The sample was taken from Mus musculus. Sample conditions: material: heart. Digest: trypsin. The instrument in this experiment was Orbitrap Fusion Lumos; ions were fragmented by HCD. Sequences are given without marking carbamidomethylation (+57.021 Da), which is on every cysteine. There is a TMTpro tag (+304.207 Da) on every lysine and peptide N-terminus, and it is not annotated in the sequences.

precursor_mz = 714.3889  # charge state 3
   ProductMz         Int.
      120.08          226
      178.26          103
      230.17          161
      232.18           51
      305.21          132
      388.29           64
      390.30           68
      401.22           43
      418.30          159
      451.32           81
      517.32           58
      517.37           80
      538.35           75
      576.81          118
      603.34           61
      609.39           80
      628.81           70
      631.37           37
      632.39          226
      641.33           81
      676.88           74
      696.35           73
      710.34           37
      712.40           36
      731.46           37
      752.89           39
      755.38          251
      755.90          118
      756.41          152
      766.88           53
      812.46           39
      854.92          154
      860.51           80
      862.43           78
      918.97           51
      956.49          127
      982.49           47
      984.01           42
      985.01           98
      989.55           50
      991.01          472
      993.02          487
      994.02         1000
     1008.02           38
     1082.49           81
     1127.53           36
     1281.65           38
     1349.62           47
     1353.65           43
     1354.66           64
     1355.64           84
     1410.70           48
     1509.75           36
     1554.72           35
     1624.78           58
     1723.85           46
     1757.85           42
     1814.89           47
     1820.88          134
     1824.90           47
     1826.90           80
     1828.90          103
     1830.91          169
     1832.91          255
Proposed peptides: no reliable match
Neutral mass: 2140.145 Da